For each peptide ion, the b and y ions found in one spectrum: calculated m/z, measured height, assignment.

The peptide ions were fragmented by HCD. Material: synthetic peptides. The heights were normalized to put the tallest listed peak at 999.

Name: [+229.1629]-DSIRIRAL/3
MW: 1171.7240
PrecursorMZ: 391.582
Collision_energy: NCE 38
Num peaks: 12
132.102 210 y1
203.139 80 y2
314.716 90 y5 2+
345.197 949 b1
351.211 500 b4 2+
359.240 410 y3
371.258 50 y6 2+
407.753 70 b5 2+
414.774 529 y7 2+
432.229 999 b2
472.324 519 y4
545.313 210 b3

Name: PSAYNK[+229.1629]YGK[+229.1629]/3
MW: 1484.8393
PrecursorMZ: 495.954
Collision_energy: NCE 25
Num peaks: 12
185.092 230 b2
256.129 130 b3
376.276 729 y1
433.297 500 y2
445.750 250 b6 2+
477.313 220 y4 2+
527.282 150 b7 2+
534.334 679 y5 2+
596.361 450 y3
615.866 559 y6 2+
651.385 869 y7 2+
694.901 999 y8 2+

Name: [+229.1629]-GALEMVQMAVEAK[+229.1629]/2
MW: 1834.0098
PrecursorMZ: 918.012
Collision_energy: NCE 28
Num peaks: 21
287.192 160 b1
358.229 280 b2
376.276 539 y1
447.313 999 y2
576.355 659 y3
600.355 839 b4
675.424 420 y4
731.396 759 b5
746.461 519 y5
830.464 779 b6
877.501 729 y6
958.523 460 b7
1005.560 689 y7
1089.563 529 b8
1104.628 539 y8
1160.600 380 b9
1235.669 450 y9
1259.669 470 b10
1364.712 250 y10
1388.712 579 b11
1459.749 260 b12

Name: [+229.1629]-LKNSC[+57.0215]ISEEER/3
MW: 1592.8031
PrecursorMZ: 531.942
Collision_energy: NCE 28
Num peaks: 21
175.119 40 y1
293.200 120 b3 2+
304.162 90 y2
325.143 10 y5 2+
336.716 210 b4 2+
381.685 50 y6 2+
416.731 210 b5 2+
433.204 80 y3
461.700 80 y7 2+
471.349 370 b2
473.273 110 b6 2+
505.216 40 y8 2+
516.789 10 b7 2+
562.247 190 y4
585.392 120 b3
649.279 999 y5
672.424 90 b4
762.363 480 y6
832.455 80 b5
922.393 240 y7
1009.425 40 y8

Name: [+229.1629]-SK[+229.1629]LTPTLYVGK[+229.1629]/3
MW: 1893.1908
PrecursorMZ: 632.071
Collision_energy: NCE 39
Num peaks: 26
317.202 50 b1
337.734 110 b2 2+
376.276 180 y1
394.276 340 b3 2+
433.297 999 y2
444.800 979 b4 2+
493.326 40 b5 2+
532.366 689 y3
543.850 879 b6 2+
600.392 619 b7 2+
674.460 80 b2
681.924 260 b8 2+
695.429 529 y4
731.458 100 b9 2+
759.968 20 b10 2+
787.544 110 b3
789.505 20 y10 2+
808.513 170 y5
888.592 140 b4
909.561 60 y6
1006.613 240 y7
1086.692 40 b6
1107.661 30 y8
1199.776 20 b7
1220.745 20 y9
1362.840 20 b8

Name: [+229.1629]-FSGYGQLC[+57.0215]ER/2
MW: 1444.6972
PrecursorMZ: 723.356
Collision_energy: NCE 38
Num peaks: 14
175.119 999 y1
304.162 110 y2
377.239 410 b1
464.192 120 y3
464.271 250 b2
521.292 360 b3
577.276 140 y4
684.355 450 b4
741.377 330 b5
762.356 170 y6
869.435 869 b6
925.420 100 y7
1069.473 609 y9
1142.550 80 b8

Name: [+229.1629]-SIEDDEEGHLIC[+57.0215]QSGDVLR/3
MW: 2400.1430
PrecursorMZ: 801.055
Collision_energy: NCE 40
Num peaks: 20
175.119 589 y1
288.203 89 y2
317.202 285 b1
387.271 500 y3
430.286 232 b2
502.298 36 y4
559.329 339 b3
621.278 161 b9 2+
646.352 161 y6
674.356 410 b4
677.820 36 b10 2+
774.410 89 y7
789.383 856 b5
918.425 535 b6
934.441 464 y8
1104.489 999 b8
1160.609 321 y10
1241.548 18 b9
1297.668 18 y11
1354.690 36 y12

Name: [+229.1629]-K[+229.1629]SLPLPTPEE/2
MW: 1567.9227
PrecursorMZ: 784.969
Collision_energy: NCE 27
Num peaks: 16
277.103 30 y2
374.156 999 y3
475.203 40 y4
499.344 430 b5 2+
547.871 70 b6 2+
572.256 400 y5
587.428 50 b1
598.394 839 b7 2+
674.460 40 b2
685.340 10 y6
711.442 250 b9 2+
782.393 100 y7
787.544 230 b3
884.597 20 b4
997.681 500 b5
1195.781 290 b7

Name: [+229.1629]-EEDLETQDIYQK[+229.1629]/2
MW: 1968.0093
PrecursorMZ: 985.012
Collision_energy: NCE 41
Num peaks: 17
359.213 250 b1
376.276 300 y1
488.255 190 b2
504.334 190 y2
603.282 999 b3
667.398 200 y3
716.366 230 b4
780.482 110 y4
845.409 340 b5
895.509 50 y5
946.457 80 b6
1023.567 10 y6
1074.515 50 b7
1124.615 30 y7
1189.542 360 b8
1302.626 30 b9
1465.690 10 b10

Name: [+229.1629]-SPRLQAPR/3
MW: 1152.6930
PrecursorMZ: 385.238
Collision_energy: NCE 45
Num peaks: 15
136.589 20 y2 2+
172.108 60 y3 2+
175.119 999 y1
272.172 320 y2
285.682 310 b3 2+
317.202 899 b1
342.224 60 b4 2+
343.209 220 y3
370.730 20 y6 2+
406.253 120 b5 2+
419.256 90 y7 2+
471.267 200 y4
570.356 20 b3
584.352 280 y5
683.440 20 b4

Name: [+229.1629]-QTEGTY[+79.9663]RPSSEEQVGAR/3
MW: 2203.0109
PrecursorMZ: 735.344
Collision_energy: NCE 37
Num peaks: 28
175.119 869 y1
246.156 70 y2
303.178 290 y3
358.229 569 b1
402.246 210 y4
459.276 240 b2
573.263 669 b7 2+
588.319 509 b3
608.307 50 y11 2+
645.341 170 b4
659.347 430 y6
665.306 70 b9 2+
729.822 100 y12 2+
746.388 330 b5
773.343 310 b11 2+
788.390 170 y7
808.857 500 y14 2+
837.864 390 b12 2+
873.378 70 y15 2+
875.422 330 y8
901.893 480 b13 2+
923.902 310 y16 2+
951.428 170 b14 2+
962.454 310 y9
979.938 280 b15 2+
989.418 100 b6
1015.457 400 b16 2+
1059.506 999 y10

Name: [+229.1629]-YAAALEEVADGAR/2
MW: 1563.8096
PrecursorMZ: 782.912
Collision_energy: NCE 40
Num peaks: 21
175.119 340 y1
246.156 20 y2
303.178 999 y3
393.234 270 b1
418.204 40 y4
464.271 230 b2
489.242 50 y5
535.308 250 b3
588.310 100 y6
606.345 330 b4
717.353 80 y7
719.429 180 b5
846.395 30 y8
848.472 160 b6
959.479 40 y9
977.514 160 b7
1030.516 50 y10
1076.583 20 b8
1101.553 60 y11
1172.591 80 y12
1262.647 20 b10

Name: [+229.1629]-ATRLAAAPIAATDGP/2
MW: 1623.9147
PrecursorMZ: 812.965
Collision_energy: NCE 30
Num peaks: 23
116.071 80 y1
173.092 150 y2
288.119 50 y3
301.207 10 b1
389.167 50 y4
442.779 30 b7 2+
460.204 30 y5
491.306 40 b8 2+
531.241 20 y6
547.848 90 b9 2+
583.366 220 b10 2+
618.885 260 b11 2+
669.409 190 b12 2+
726.922 999 b13 2+
741.378 50 y8
755.433 310 b14 2+
884.552 100 b7
1094.688 50 b9
1165.725 60 b10
1236.763 70 b11
1337.810 20 b12
1452.837 30 b13
1509.859 10 b14